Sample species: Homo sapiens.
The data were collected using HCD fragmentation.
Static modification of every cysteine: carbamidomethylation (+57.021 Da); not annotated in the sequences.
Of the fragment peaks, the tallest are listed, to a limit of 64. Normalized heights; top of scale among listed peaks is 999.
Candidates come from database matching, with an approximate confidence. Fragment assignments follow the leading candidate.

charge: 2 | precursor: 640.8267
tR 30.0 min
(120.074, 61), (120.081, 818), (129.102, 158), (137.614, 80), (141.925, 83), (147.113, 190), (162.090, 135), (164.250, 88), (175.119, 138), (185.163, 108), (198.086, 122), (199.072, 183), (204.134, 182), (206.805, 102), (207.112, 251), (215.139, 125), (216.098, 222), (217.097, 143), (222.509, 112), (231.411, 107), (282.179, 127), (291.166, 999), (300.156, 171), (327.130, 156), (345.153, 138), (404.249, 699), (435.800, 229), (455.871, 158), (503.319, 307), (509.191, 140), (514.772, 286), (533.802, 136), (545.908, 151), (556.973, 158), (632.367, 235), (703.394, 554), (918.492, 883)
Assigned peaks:
y1 +K: 147.113
y2 +G: 204.134
y3 +S: 291.166
y4 +I: 404.249
y5 +V: 503.319
y6 +E: 632.367
y7 +A: 703.394
y9 +SQ: 918.492
y1-H2O: 129.102
y10-H2O++: 514.772
b2-H2O: 217.097
b3-H2O: 345.153
a2: 207.112
SQ-H2O internal: 198.086
SQ internal: 216.098
AEV internal: 300.156
Imm-F: 120.081
Peptide matches: {"FSQSQAEVISGK": 0.99}
Modifications: none
Molecular formula: C55H89N15O20
Precursor error: -1.5 ppm
Explained intensity: 71%
Protein: Ectonucleoside triphosphate diphosphohydrolase 7 (ENTPD7, Q9NQZ7)
Position in protein: 204-215
Protein's organism: Homo sapiens
Neutral mass: 1279.639 Da
Order not shown by the fragments: F1-Q3, S4-Q5